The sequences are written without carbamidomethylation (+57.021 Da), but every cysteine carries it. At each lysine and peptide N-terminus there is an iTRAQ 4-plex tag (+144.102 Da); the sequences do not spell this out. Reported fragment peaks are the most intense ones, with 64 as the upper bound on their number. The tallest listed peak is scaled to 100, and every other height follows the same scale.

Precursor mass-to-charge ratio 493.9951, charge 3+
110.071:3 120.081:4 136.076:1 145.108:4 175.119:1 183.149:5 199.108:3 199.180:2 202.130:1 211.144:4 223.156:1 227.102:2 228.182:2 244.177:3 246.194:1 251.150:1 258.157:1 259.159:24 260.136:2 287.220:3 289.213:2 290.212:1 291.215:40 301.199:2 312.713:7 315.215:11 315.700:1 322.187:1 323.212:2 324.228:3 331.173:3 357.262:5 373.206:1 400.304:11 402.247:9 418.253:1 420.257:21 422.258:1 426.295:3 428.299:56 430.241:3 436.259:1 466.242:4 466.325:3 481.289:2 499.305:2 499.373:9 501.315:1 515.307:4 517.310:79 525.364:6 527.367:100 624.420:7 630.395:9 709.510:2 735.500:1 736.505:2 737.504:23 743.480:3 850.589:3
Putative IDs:
1) GLLVPILLPEK (secure, 99%)
Modifications: only the fixed ones | Formula: C66[13C]6H126N14[15N]2O16 | Mass error: -3.0 ppm | Backbone bonds with an ion: 10 of 10 | Protein's organism: Mus musculus
Ion assignments:
145.108  whole tag
183.149  internal PI-CO
199.108  internal PE-CO
202.130  b1
211.144  internal PI
227.102  internal PE
259.159  y3++
287.220  a2
291.215  y1
315.215  b2
315.700  y4++
324.228  internal PIL
400.304  a3
402.247  y2-H2O
420.257  y2
428.299  b3
499.305  y3-H2O
499.373  a4
517.310  y3
527.367  b4
624.420  b5
630.395  y4
709.510  a6
737.504  b6
743.480  y5
850.589  b7

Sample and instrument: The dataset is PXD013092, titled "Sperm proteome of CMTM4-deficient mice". Biological source: Mus musculus. Sample details: material: sperm; itraq mix: Cmtm4 knockout and wild type. The protease here was trypsin. Instrument = Q Exactive.